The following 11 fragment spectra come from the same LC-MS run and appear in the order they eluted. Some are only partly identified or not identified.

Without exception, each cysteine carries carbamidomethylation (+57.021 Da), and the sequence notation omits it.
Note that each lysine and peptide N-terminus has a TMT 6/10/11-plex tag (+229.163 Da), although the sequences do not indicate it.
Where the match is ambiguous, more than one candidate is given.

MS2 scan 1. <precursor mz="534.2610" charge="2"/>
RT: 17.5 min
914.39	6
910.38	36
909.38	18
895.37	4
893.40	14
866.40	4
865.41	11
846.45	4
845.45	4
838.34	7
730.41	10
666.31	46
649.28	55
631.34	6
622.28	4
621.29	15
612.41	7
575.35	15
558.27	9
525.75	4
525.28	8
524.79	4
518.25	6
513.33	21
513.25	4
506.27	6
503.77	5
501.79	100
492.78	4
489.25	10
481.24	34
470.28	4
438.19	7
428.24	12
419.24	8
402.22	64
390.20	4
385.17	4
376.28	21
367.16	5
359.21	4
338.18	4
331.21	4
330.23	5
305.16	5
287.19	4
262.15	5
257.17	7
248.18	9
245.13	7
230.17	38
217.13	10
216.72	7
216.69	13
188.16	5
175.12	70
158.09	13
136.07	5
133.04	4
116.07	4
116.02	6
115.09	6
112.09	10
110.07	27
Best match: GDSCPFR, 0.98
Peak assignments: 175.12 is y1; 419.24 is y3; 666.31 is y5; 287.19 is b1; 402.22 is b2; 489.25 is b3; 649.28 is b4; 893.40 is b6; 158.09 is y1-NH3; 305.16 is y2-NH3; 621.29 is a4; 865.41 is a6; 525.75 is precursor-NH3++; 112.09 is imm. R-NH3; 133.04 is imm. C(cam); 230.17 is cleaved tag

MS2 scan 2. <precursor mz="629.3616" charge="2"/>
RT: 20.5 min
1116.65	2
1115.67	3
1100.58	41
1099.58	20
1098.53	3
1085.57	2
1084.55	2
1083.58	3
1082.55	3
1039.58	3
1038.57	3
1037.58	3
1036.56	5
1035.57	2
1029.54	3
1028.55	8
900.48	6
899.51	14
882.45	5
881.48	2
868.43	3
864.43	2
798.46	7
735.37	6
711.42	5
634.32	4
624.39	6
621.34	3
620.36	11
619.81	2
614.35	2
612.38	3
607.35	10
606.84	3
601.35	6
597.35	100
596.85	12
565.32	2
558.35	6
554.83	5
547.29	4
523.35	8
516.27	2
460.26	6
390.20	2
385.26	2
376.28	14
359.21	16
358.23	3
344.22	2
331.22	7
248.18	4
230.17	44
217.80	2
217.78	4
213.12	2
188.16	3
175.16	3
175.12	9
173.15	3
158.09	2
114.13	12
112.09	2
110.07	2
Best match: ETSSTFK, 0.99
Peak assignments: 376.28 is y1; 523.35 is y2; 624.39 is y3; 711.42 is y4; 798.46 is y5; 899.51 is y6; 359.21 is b1; 460.26 is b2; 547.29 is b3; 634.32 is b4; 735.37 is b5; 882.45 is b6; 864.43 is b6-H2O; 331.22 is a1; 620.36 is precursor-H2O++; 230.17 is cleaved tag

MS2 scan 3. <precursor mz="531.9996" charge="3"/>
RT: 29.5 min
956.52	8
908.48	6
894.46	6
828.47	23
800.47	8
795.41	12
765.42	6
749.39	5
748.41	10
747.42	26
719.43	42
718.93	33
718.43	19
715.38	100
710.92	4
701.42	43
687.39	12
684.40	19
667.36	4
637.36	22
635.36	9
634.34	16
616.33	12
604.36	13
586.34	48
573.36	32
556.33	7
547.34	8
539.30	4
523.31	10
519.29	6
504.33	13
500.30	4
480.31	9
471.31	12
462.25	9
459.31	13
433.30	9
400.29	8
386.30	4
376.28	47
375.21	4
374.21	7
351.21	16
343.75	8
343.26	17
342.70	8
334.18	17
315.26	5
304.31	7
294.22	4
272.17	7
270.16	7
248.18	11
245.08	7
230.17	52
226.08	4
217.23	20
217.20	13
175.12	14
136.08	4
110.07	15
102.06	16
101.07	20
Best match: KVICMGAK, 0.90
Peak assignments: 376.28 is y1; 504.33 is y3; 795.41 is y5; 908.48 is y6; 294.22 is b1++; 343.75 is b2++; 400.29 is b3++; 480.31 is b4++; 471.31 is b4-H2O++; 230.17 is cleaved tag

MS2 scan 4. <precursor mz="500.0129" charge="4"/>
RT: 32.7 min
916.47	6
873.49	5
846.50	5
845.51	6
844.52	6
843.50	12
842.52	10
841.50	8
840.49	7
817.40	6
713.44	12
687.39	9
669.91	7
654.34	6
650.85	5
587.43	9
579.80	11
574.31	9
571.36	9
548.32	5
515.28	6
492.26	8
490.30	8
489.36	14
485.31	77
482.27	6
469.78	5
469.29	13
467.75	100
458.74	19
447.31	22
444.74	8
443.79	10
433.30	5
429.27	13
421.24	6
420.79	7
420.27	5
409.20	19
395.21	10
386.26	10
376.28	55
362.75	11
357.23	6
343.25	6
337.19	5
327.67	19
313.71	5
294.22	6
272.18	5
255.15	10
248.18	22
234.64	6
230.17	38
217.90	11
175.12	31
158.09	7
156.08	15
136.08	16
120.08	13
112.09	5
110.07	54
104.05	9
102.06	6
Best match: THADYVLEMNM(ox)AK, 0.55; else THADYVLEM(ox)NMAK, 0.45
The fragments leave the site open.
Peak assignments (first sequence): 376.28 is y1; 447.31 is y2; 234.64 is b2++; 654.34 is b4; 327.67 is b4++; 817.40 is b5; 409.20 is b5++; 916.47 is b6; 458.74 is b6++; 515.28 is b7++; 579.80 is b8++; 102.06 is imm. E; 104.05 is imm. M; 110.07 is imm. H; 136.08 is imm. Y; 230.17 is cleaved tag

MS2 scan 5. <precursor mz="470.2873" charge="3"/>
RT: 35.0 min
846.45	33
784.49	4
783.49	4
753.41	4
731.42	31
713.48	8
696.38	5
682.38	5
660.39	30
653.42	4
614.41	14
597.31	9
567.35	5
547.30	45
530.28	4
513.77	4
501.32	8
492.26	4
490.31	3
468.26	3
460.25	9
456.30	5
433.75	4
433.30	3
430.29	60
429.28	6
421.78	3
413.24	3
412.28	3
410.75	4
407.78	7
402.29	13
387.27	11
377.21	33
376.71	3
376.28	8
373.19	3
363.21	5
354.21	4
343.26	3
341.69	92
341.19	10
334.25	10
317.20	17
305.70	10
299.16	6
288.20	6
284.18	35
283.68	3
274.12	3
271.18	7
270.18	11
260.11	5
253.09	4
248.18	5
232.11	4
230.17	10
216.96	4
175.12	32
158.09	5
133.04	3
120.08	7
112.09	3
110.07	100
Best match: SALLVVHAVDR, 0.85; else SLALVVHAVDR, 0.15
These differ by one swap of neighbours.
Peak assignments (first sequence): 175.12 is y1; 460.25 is y4; 597.31 is y5; 299.16 is y5++; 696.38 is y6; 317.20 is b1; 501.32 is b3; 614.41 is b4; 713.48 is b5; 158.09 is y1-NH3; 110.07 is imm. H; 112.09 is imm. R-NH3; 230.17 is cleaved tag

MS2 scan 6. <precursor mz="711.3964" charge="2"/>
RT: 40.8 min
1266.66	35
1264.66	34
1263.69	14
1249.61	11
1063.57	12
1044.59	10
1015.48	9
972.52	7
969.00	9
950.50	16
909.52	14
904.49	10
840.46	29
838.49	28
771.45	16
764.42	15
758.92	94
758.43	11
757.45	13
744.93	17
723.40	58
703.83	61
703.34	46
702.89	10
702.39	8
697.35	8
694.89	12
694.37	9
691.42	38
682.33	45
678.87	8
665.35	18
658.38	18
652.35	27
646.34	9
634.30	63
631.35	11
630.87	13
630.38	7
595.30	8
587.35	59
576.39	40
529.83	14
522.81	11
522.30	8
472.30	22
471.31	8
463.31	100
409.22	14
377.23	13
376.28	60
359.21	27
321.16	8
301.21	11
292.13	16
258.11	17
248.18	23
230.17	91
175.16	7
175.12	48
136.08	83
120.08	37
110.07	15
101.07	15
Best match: ELWVCEK, 0.45; else EIWVCEK, 0.45
The I/L forms fit the peaks equally well.
Peak assignments (first sequence): 376.28 is y1; 665.35 is y3; 764.42 is y4; 950.50 is y5; 1063.57 is y6; 359.21 is b1; 472.30 is b2; 658.38 is b3; 757.45 is b4; 630.38 is a3; 702.39 is precursor-H2O++; 702.89 is precursor-NH3++; 230.17 is cleaved tag

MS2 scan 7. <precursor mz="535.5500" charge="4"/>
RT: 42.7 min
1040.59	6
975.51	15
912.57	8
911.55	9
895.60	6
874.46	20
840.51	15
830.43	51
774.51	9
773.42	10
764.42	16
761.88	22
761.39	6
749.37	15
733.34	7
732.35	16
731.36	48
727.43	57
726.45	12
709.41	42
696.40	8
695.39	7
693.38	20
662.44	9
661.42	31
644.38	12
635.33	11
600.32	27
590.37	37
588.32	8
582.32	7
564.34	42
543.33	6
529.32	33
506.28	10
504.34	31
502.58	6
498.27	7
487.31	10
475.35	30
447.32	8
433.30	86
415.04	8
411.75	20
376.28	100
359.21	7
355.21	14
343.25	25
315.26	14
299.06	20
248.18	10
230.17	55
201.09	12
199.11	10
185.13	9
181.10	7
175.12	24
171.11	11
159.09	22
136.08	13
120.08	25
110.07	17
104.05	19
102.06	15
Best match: EFENWKDDLQK, 0.99
Peak assignments: 376.28 is y1; 504.34 is y2; 359.21 is b1; 506.28 is b2; 635.33 is b3; 749.37 is b4; 761.88 is b8++; 487.31 is y2-NH3; 731.36 is b4-H2O; 588.32 is internal KDD; 773.42 is internal NWKD; 102.06 is imm. E; 120.08 is imm. F; 159.09 is imm. W; 230.17 is cleaved tag

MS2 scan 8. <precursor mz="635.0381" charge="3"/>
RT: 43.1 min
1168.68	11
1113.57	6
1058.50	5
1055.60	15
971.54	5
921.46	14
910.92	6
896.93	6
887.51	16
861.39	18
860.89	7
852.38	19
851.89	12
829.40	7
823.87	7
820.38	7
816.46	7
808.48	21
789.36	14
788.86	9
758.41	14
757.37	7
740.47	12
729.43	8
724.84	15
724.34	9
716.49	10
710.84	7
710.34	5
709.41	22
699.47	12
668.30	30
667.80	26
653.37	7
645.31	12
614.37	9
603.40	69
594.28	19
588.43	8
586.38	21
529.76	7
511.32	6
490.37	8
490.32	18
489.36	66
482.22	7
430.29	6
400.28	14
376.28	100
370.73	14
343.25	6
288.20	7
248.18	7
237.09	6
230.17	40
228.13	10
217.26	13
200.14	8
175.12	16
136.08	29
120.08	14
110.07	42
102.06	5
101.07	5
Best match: AVPPDVYTDQVIK, 0.99
Peak assignments: 376.28 is y1; 489.36 is y2; 588.43 is y3; 716.49 is y4; 400.28 is b2; 709.41 is b5; 808.48 is b6; 971.54 is b7; 699.47 is y4-NH3; 101.07 is imm. Q; 136.08 is imm. Y; 230.17 is cleaved tag

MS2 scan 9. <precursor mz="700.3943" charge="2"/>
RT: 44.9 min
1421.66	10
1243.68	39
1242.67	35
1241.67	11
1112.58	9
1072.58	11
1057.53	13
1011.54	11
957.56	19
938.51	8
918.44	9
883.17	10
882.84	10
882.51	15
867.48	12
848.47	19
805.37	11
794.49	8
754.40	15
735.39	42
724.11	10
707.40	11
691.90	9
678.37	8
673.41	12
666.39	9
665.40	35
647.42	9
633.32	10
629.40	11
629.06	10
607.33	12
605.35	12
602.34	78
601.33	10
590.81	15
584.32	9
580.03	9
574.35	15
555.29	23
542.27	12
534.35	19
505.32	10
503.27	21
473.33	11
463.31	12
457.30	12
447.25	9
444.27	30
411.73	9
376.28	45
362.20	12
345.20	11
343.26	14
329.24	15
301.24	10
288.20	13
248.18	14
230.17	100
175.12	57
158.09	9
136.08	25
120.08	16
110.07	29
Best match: LNYDIYTLR, 0.99
Peak assignments: 175.12 is y1; 288.20 is y2; 665.40 is y5; 1057.53 is y8; 343.26 is b1; 457.30 is b2; 735.39 is b4; 848.47 is b5; 1011.54 is b6; 1112.58 is b7; 158.09 is y1-NH3; 707.40 is a4; 136.08 is imm. Y; 230.17 is cleaved tag

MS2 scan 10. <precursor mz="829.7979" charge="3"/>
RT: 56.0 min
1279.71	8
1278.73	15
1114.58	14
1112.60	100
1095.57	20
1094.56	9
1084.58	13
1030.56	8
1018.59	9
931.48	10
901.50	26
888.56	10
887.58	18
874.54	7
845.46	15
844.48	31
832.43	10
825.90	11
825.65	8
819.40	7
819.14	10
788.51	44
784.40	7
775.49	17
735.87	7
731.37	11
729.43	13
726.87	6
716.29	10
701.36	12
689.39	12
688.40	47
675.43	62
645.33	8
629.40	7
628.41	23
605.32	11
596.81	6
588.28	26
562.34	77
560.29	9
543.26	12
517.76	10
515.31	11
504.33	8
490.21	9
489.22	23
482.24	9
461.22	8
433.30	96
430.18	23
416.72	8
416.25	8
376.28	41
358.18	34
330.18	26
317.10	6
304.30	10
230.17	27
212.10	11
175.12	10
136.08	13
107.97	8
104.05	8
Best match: WVLTDGPNPPYMVLLEGK, 0.99
Peak assignments: 376.28 is y1; 433.30 is y2; 562.34 is y3; 675.43 is y4; 788.51 is y5; 887.58 is y6; 1278.73 is y9; 688.40 is y10++; 416.25 is b1; 515.31 is b2; 628.41 is b3; 844.48 is b5; 901.50 is b6; 1112.60 is b8; 1095.57 is b8-NH3; 212.10 is internal PN; 358.18 is internal PPY; 489.22 is internal PPYM; 588.28 is internal PPYMV; 104.05 is imm. M; 136.08 is imm. Y; 230.17 is cleaved tag

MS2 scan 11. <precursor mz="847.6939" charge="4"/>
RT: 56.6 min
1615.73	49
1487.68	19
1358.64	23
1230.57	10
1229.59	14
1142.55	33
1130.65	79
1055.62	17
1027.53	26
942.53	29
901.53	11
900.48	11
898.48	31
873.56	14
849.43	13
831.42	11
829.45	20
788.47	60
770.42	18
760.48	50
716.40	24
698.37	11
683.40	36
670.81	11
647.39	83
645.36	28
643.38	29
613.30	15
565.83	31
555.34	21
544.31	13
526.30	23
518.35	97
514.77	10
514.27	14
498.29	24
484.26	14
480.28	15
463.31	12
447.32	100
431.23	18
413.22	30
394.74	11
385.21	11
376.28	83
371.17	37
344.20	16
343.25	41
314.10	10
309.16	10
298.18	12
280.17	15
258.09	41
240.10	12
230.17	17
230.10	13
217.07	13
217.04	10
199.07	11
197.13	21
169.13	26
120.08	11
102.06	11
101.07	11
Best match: LPDQSQEDSEEQPVFSIVPCILEAAK, 0.99
Peak assignments: 376.28 is y1; 447.32 is y2; 518.35 is y3; 647.39 is y4; 760.48 is y5; 873.56 is y6; 1130.65 is y8; 565.83 is y8++; 343.25 is b1; 555.34 is b3; 683.40 is b4; 770.42 is b5; 898.48 is b6; 1027.53 is b7; 1142.55 is b8; 1229.59 is b9; 1358.64 is b10; 1487.68 is b11; 1615.73 is b12; 942.53 is y15-NH3++; 169.13 is internal PV-CO; 197.13 is internal PV; 344.20 is internal PVF; 371.17 is internal PCI; 385.21 is internal LEAA; 431.23 is internal PVFS; 484.26 is internal PCIL; 544.31 is internal PVFSI; 613.30 is internal PCILE; 643.38 is internal PVFSIV; 101.07 is imm. Q; 102.06 is imm. E; 120.08 is imm. F; 230.17 is cleaved tag

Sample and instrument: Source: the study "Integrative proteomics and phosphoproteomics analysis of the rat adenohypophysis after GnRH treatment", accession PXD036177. Species: Rattus norvegicus. Experimental condition: material: adenohypophysis; multiplexed conditions: negative control and GnRH (gonadorelin) treated. Peptides were generated by digestion with trypsin. Fragmentation by HCD; spectra measured on Q Exactive HF.